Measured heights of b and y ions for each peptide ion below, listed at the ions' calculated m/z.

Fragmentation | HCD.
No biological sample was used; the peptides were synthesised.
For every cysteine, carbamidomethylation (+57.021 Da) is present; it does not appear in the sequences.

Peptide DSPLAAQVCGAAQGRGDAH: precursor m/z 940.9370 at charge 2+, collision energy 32
    156.08  100 y1
    1099.47  64 y11
    1198.54  36 y12
    839.91  35 y17^2
    555.28  29 b6
    1326.61  27 b14
    939.44  26 y10
    227.11  25 y2
    484.24  22 b5
    413.20  19 b4
    740.34  19 y7
    734.84  18 y15^2
    1397.63  18 y14
    612.28  17 y6
    699.32  16 y14^2
    663.80  12 y13^2
    811.38  12 y8
    1468.67  11 y15
    300.12  10 b3

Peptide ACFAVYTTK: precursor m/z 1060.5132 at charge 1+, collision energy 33
    379.14  100 b3
    450.18  78 b4
    512.27  51 y4
    232.08  48 b2
    248.16  33 y2
    349.21  30 y3
    549.25  22 b5
    611.34  16 y5
    147.11  6 y1

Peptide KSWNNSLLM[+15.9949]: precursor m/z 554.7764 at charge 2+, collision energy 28
    166.05  100 y1
    943.50  50 b8
    279.14  45 y2
    830.42  38 b7
    717.33  8 b6
    359.17  5 b6^2
    392.22  3 y3
    630.30  3 b5
    216.13  2 b2
    402.21  2 b3
    479.25  2 y4
    516.26  2 b4

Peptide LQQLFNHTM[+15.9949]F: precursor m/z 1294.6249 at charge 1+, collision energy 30
    881.46  100 b7
    551.23  73 y4
    370.21  61 b3
    982.51  54 b8
    665.27  43 y5
    242.15  37 b2
    483.29  29 b4
    812.34  24 y6
    1129.55  24 b9
    630.36  23 b5

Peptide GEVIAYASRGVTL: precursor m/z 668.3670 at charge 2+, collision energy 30
    937.51  100 y9
    286.14  92 b3
    866.47  77 y8
    233.15  44 y2
    187.07  43 b2
    703.41  40 y7
    1050.59  28 y10
    1103.58  24 b11
    632.37  21 y6
    399.22  15 b4
    1004.52  11 b10
    470.26  10 b5
    545.34  7 y5
    947.49  7 b9
    132.10  5 y1

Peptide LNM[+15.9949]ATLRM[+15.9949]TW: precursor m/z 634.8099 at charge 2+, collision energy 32
    894.45  100 y7
    823.41  88 y6
    228.13  80 b2
    205.10  78 y1
    722.37  51 y5
    609.28  48 y4
    1041.49  38 y8
    375.17  33 b3
    306.14  27 y2
    1155.53  10 y9
    816.44  9 b7
    532.77  8 b9^2
    446.21  7 b4

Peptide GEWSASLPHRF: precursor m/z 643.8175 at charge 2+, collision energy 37
    556.30  100 y4
    914.48  84 y8
    756.42  55 y6
    827.45  51 y7
    669.38  21 y5
    187.07  14 b2
    1100.56  14 y9
    166.09  13 y1
    322.19  13 y2
    459.25  9 y3
    373.15  6 b3
    460.18  6 b4

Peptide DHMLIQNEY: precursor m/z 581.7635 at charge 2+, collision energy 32
    497.22  100 b4
    384.13  78 b3
    610.30  53 b5
    253.09  37 b2
    182.08  33 y1
    738.36  23 b6
    852.40  13 b7
    981.45  7 b8
    491.23  3 b8^2
    369.68  2 b6^2
    425.17  2 y3
    426.71  2 b7^2
    311.12  1 y2

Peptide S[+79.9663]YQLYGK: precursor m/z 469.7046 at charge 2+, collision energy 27
    480.28  100 y4
    608.34  75 y5
    367.20  54 y3
    204.13  53 y2
    771.40  28 y6
    147.11  19 y1
    459.13  11 b3
    304.67  5 y5^2
    386.21  4 y6^2
    572.21  2 b4
    331.07  1 b2

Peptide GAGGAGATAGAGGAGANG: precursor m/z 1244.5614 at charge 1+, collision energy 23
    631.28  100 y9
    1169.53  96 b17
    702.32  72 y10
    927.43  71 b14
    1055.49  69 b16
    742.35  68 b11
    1116.50  54 y16
    803.36  50 y11
    799.37  46 b12
    614.29  39 b9
    931.42  34 y13